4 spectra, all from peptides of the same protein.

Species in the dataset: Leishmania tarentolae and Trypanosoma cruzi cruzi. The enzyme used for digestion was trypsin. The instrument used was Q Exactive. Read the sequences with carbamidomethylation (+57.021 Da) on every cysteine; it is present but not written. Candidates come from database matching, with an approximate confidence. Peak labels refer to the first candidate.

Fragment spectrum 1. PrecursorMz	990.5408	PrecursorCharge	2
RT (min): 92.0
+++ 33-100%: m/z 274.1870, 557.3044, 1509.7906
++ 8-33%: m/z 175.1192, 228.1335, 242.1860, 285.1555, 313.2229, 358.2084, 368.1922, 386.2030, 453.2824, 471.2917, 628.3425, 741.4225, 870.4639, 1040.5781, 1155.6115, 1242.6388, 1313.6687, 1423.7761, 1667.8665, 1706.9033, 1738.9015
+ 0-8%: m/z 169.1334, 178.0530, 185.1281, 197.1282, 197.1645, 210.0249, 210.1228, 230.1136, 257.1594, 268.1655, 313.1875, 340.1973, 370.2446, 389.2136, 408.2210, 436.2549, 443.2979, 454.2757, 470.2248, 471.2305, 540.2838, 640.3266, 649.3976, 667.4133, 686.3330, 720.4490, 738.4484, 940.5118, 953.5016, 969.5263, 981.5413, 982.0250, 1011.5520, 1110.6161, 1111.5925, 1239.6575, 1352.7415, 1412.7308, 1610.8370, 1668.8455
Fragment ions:
y1: 175.1192
y2: 274.1870
y3: 389.2136
y5: 557.3044
y6: 628.3425
y7: 741.4225
y8: 870.4639
y9: 969.5263
y10: 1040.5781
y11: 1155.6115
y12: 1242.6388
y13: 1313.6687
y14: 1412.7308
y15: 1509.7906
y16: 1610.8370
y17: 1667.8665
y18: 1738.9015
b2: 242.1860
b3: 313.2229
b4: 370.2446
b5: 471.2917
b7: 667.4133
b8: 738.4484
b10: 940.5118
b11: 1011.5520
b12: 1110.6161
b13: 1239.6575
b14: 1352.7415
b15: 1423.7761
b18: 1706.9033
y2-NH3: 257.1594
y5-NH3: 540.2838
b5-H2O: 453.2824
b7-H2O: 649.3976
a5: 443.2979
prec-H2O^2: 981.5413
prec-NH3^2: 982.0250
internal-PV-CO: 169.1334
internal-LA: 185.1281
internal-PV: 197.1282
internal-AGT: 230.1136
internal-PVA: 268.1655
internal-KAGT: 358.2084
internal-PVASD: 470.2248
Possible identities:
  LKAGTPVASDAVELAPADVR: almost certain

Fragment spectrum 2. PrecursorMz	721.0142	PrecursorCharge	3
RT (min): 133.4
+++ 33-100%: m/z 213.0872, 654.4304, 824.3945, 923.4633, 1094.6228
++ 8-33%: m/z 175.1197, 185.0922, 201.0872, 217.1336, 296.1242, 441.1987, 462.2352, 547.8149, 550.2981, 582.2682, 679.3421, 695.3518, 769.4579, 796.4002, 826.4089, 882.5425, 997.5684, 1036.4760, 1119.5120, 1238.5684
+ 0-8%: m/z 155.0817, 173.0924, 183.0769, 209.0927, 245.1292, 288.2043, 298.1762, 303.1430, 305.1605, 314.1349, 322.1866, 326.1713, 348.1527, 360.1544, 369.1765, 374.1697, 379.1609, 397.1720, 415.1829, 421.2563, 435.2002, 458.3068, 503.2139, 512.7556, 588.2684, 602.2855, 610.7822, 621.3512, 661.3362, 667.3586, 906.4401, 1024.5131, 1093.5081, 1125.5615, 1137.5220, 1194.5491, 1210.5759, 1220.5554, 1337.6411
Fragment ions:
y1: 175.1197
y2: 322.1866
y3: 421.2563
y4: 550.2981
y5: 679.3421
y6: 826.4089
y7: 923.4633
y7^2: 462.2352
y8: 1024.5131
y8^2: 512.7556
y9: 1125.5615
y11: 1337.6411
b3: 435.2002
b4: 582.2682
b5: 695.3518
b6: 824.3945
b8: 1036.4760
b9: 1137.5220
b10: 1238.5684
y2-NH3: 305.1605
y5-H2O: 661.3362
y7-NH3: 906.4401
b2-NH3: 303.1430
b9-H2O: 1119.5120
b10-H2O: 1220.5554
b10-H2O^2: 610.7822
a5: 667.3586
a6: 796.4002
a10: 1210.5759
internal-PD-CO: 185.0922
internal-PD: 213.0872
internal-PF-CO: 217.1336
internal-PF: 245.1292
internal-PDT-H2O: 296.1242
internal-PDT: 314.1349
internal-PFE: 374.1697
internal-PDTT: 415.1829
internal-PFEE: 503.2139
internal-PFEEV: 602.2855
Possible identities:
  YRDFIEPDTTPFEEVFR: almost certain
Likely co-fragmented peptide: EAFPDIDPVAVLR, 2+, precursor 721.39. Ions: b2 201.0872, y2 288.2043, y4 458.3068, y6 654.4304, y7 769.4579, y8 882.5425, y9 997.5684, y10 1094.6228

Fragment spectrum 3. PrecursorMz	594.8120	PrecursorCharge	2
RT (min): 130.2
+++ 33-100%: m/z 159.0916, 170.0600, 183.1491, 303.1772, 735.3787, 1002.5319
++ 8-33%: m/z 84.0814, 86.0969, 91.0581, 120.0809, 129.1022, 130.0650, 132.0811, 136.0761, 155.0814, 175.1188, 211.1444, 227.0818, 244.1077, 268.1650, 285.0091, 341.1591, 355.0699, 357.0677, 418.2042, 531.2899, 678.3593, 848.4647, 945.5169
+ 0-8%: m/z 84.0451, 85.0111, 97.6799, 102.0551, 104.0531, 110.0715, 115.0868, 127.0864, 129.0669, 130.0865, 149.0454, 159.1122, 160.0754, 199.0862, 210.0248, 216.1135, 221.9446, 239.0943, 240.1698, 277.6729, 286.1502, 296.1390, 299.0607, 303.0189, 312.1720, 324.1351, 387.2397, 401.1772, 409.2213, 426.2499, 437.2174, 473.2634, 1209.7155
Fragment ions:
y1: 175.1188
y3: 303.1772
y4: 418.2042
y5: 531.2899
y6: 678.3593
y7: 735.3787
y8: 848.4647
y9: 945.5169
y9^2: 473.2634
y10: 1002.5319
b2: 244.1077
b3: 341.1591
y3-NH3: 286.1502
y4-NH3: 401.1772
a2: 216.1135
internal-GP-CO: 127.0864
internal-GA: 129.0669
internal-GP: 155.0814
internal-PI-CO: 183.1491
internal-PI: 211.1444
internal-GPI: 268.1650
immonium L/I: 86.0969
immonium F: 120.0809
immonium W: 159.0916
Possible identities:
  WGPIGFIDGAR: almost certain

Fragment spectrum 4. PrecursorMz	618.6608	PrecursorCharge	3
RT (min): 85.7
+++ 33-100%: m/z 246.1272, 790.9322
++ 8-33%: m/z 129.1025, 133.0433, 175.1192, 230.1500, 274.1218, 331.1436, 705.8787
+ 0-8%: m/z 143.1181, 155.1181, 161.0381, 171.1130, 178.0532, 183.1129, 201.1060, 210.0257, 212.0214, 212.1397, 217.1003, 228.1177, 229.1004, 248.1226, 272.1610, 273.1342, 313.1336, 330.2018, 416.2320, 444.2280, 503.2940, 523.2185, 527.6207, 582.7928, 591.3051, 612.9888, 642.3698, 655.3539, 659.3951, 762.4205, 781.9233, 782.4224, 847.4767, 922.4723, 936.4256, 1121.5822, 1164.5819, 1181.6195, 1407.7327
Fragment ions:
y1: 175.1192
y4: 503.2940
y5: 659.3951
y5^2: 330.2018
y9^2: 591.3051
y10^2: 655.3539
y11^2: 705.8787
y12^2: 762.4205
y13^2: 790.9322
y13^3: 527.6207
y14^2: 847.4767
b2: 274.1218
b3: 331.1436
b4: 444.2280
y5-NH3: 642.3698
y9-NH3: 1164.5819
y9-NH3^2: 582.7928
y13-H2O^2: 781.9233
y13-NH3^2: 782.4224
b3-H2O: 313.1336
a1: 133.0433
a2: 246.1272
a4: 416.2320
prec-NH3^3: 612.9888
internal-IG-CO: 143.1181
internal-IG: 171.1130
internal-TK-H2O: 212.1397
internal-TK: 230.1500
internal-GIT: 272.1610
internal-PFYD: 523.2185
Possible identities:
  CIGITKPFYDRNTLR: almost certain

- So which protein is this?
  Uncharacterized protein (LtaPh_2117000, A0A640KFB9, Leishmania tarentolae).

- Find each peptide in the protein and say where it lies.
  CIGITKPFYDRNTLR (141-155), WGPIGFIDGAR (202-212), YRDFIEPDTTPFEEVFR (250-266), LKAGTPVASDAVELAPADVR (293-312).

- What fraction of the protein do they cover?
  63 of 544 residues (12%).